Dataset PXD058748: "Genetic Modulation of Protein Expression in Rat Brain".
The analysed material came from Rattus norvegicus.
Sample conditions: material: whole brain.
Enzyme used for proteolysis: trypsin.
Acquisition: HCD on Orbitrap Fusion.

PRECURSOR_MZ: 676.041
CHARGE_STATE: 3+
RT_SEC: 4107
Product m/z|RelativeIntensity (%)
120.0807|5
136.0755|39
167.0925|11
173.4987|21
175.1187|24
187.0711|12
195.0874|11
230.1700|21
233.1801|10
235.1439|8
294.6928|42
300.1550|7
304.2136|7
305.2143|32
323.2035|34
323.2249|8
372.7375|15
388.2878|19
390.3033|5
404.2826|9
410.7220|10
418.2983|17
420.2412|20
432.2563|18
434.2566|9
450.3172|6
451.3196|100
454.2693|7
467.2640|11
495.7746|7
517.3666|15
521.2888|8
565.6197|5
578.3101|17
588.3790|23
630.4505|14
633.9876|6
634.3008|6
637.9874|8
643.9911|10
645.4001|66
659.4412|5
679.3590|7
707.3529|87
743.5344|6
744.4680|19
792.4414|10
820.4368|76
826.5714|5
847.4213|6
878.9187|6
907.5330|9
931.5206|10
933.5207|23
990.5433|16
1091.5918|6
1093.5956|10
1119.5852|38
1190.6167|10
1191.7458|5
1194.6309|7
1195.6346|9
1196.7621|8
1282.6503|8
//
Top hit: [TMTpro]-DTGELLGEYVGHK[TMTpro] (confidence 0.99)
Formula: C78[13C]14H146N18[15N]4O28; Bonds covered: 12 of 12; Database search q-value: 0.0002; Stretches of unproven order: none
Matched peaks: y1 = 451.3196 | y2 = 588.3790 | y2²⁺ = 294.6928 | y3 = 645.4001 | y3²⁺ = 323.2035 | y4 = 744.4680 | y4²⁺ = 372.7375 | y5 = 907.5330 | y5²⁺ = 454.2693 | y7 = 1093.5956 | b1 = 420.2412 | b2 = 521.2888 | b3 = 578.3101 | b4 = 707.3529 | b5 = 820.4368 | b6 = 933.5207 | b7 = 990.5433 | b8 = 1119.5852 | b9 = 1282.6503 | a4 = 679.3590 | a5 = 792.4414 | a8 = 1091.5918 | internal GH-CO = 167.0925 | internal GE = 187.0711 | internal GH = 195.0874 | internal GEL = 300.1550 | Imm-Y = 136.0755 | intact tag = 305.2143